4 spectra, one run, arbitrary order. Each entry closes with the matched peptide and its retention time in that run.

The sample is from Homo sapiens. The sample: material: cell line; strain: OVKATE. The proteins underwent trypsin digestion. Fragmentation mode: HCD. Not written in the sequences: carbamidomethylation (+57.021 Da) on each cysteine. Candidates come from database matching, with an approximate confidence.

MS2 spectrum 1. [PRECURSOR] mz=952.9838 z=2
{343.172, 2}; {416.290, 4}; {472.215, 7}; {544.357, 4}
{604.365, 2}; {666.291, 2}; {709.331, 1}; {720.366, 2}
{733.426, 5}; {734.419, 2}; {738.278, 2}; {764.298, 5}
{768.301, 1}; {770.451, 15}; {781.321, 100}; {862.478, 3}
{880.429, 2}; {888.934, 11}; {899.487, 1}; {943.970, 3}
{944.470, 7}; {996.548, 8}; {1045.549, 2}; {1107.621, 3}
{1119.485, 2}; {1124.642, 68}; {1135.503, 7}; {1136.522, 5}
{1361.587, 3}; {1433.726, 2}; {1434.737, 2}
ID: RGEEGHDPKEPEQLRK
Assignment confidence: very strong, 99%
Peak identities: y3 at 416.29, y4 at 544.36, y6 at 770.45, y7 at 899.49, y9 at 1124.64, y12 at 1433.73, b3 at 343.17, b4 at 472.22, b6 at 666.29, b7 at 781.32, b10 at 1135.50, b12 at 1361.59, y9-NH3 at 1107.62, b7-NH3 at 764.30, precursor-H2O(2+) at 943.97, precursor-NH3(2+) at 944.47, y12 isotope at 1434.74
Elution time: 17.7 minutes

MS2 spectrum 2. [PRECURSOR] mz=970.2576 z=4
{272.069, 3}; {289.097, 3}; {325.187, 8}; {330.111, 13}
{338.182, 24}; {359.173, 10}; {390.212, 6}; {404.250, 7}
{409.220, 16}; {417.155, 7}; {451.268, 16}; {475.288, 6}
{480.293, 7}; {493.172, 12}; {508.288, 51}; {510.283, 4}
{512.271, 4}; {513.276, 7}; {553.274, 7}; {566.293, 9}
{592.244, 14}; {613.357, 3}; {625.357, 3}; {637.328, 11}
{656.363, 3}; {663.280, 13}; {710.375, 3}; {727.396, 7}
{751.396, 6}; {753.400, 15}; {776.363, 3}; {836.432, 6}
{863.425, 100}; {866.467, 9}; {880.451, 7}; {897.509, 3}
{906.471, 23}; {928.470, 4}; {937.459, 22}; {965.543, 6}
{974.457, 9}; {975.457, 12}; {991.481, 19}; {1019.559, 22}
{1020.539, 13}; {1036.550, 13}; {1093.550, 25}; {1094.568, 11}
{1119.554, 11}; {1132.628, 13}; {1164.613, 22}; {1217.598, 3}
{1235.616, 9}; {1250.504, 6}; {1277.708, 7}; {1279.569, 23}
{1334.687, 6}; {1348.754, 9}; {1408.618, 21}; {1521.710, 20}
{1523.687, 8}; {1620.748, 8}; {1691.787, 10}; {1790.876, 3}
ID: THVAVPETALLQTVANLDTLVAVIECQQPEADLYR
Assignment confidence: very strong, 99%
Peak identities: y3 at 451.27, y4 at 566.29, y5 at 637.33, y7 at 863.43, y8 at 991.48, y9 at 1119.55, y10 at 1279.57, y11 at 1408.62, y12 at 1521.71, y13 at 1620.75, y14 at 1691.79, y15 at 1790.88, b3 at 338.18, b4 at 409.22, b5 at 508.29, b9 at 906.47, b10 at 1019.56, b10(2+) at 510.28, b11 at 1132.63, y8-NH3 at 974.46, a5 at 480.29, internal CQ at 289.10, internal CQQ at 417.16, internal PETAL at 512.27, internal PETALL at 625.36
Elution time: 250.5 minutes

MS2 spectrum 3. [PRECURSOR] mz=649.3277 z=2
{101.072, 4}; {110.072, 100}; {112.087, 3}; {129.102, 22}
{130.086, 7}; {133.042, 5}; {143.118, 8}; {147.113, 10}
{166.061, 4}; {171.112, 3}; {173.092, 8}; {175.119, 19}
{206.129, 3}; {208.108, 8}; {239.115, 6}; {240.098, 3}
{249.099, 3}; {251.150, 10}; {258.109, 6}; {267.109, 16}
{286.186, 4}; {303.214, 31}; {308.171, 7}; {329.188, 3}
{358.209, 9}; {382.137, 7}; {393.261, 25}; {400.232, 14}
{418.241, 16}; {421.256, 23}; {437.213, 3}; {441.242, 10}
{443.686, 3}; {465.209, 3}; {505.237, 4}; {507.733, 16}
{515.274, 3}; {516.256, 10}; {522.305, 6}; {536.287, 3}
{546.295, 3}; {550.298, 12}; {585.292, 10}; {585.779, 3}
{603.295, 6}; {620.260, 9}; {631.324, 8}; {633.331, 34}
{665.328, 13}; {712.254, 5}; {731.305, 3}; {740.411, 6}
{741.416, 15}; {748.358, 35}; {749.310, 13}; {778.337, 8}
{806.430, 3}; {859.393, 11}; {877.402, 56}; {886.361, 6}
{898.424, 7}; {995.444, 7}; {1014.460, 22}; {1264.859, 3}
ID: LGIHEDSQN(deam)RK
Assignment confidence: very strong, 99%
Peak identities: y1 at 147.11, y2 at 303.21, y3 at 418.24, y4 at 546.30, y5 at 633.33, y6 at 748.36, y7 at 877.40, y8 at 1014.46, y8(2+) at 507.73, b2 at 171.11, b4 at 421.26, b5 at 550.30, b6 at 665.33, b9 at 995.44, y1-H2O at 129.10, y1-NH3 at 130.09, y2-NH3 at 286.19, y3-H2O at 400.23, y7-H2O at 859.39, a2 at 143.12, a4 at 393.26, a5 at 522.31, internal HE-CO at 239.12, internal HE-H2O at 249.10, internal IH at 251.15, internal HE at 267.11, internal GIH at 308.17, internal HED at 382.14, internal GIHE at 437.21, immonium Q at 101.07, immonium H at 110.07, immonium R-NH3 at 112.09
Elution time: 19.6 minutes

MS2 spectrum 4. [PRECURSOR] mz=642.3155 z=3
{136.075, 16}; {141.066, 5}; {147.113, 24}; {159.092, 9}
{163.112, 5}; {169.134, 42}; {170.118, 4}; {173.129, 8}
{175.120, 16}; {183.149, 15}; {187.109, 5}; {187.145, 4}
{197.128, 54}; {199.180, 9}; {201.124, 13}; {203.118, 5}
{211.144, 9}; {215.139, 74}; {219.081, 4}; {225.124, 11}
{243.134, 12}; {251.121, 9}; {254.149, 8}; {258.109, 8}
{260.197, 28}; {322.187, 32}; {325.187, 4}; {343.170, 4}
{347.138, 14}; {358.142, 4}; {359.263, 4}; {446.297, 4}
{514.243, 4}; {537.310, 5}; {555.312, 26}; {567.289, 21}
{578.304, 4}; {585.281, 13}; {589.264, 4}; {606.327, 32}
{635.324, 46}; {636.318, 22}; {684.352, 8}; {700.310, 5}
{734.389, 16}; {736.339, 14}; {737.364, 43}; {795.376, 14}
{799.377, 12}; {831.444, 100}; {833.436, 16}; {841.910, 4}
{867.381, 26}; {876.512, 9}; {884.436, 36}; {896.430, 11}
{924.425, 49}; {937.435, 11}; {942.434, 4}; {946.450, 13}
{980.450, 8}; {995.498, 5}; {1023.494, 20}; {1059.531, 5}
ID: ELN(deam)ARPMEVFMCSVLK
Assignment confidence: very strong, 99%
Peak identities: y1 at 147.11, y2 at 260.20, y3 at 359.26, y4 at 446.30, y5 at 606.33, y6 at 737.36, y7 at 884.44, y14(2+) at 841.91, b2 at 243.13, b8 at 942.43, b2-H2O at 225.12, b5-H2O at 567.29, b7-H2O at 795.38, b8-H2O at 924.43, b9-H2O at 1023.49, a2 at 215.14, precursor-H2O(3+) at 636.32, internal N(deam)AR at 343.17, internal CSV at 347.14, internal PME at 358.14, internal RPME at 514.24
Elution time: 221.4 minutes